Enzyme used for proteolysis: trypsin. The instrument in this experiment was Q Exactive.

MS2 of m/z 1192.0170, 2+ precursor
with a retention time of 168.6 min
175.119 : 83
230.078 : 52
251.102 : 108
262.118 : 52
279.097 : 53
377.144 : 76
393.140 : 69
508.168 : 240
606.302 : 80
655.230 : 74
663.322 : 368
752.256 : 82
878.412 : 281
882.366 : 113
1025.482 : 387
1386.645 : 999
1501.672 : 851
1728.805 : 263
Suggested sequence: DYNDFNIDPTYFSQGPGNYR - 0.99
Theoretical neutral mass: 2382.0189 Da
Error: +0.2 ppm
Share of listed intensity explained: 100%
Bond coverage: 11 of 19
Protein match: Uncharacterized protein (THAPSDRAFT_22483, B8C0M3)
Neutral mass: 2382.019 Da
Residues whose order the peaks leave open: D1-Y2, N6-I7, P9-Y11, S13-Q14, P16-Y19
Labelled peaks:
* 175.119 = y1 +R
* 606.302 = y5
* 663.322 = y6 +G
* 878.412 = y8 +SQ
* 1025.482 = y9 +F
* 1386.645 = y12 +PTY
* 1501.672 = y13 +D
* 1728.805 = y15 +NI
* 279.097 = b2 +DY
* 393.140 = b3 +N
* 508.168 = b4 +D
* 655.230 = b5 +F
* 882.366 = b7 +NI
* 752.256 = b6-NH3
* 251.102 = a2
* 230.078 = internal ND
* 262.118 = internal FN
* 377.144 = internal NDF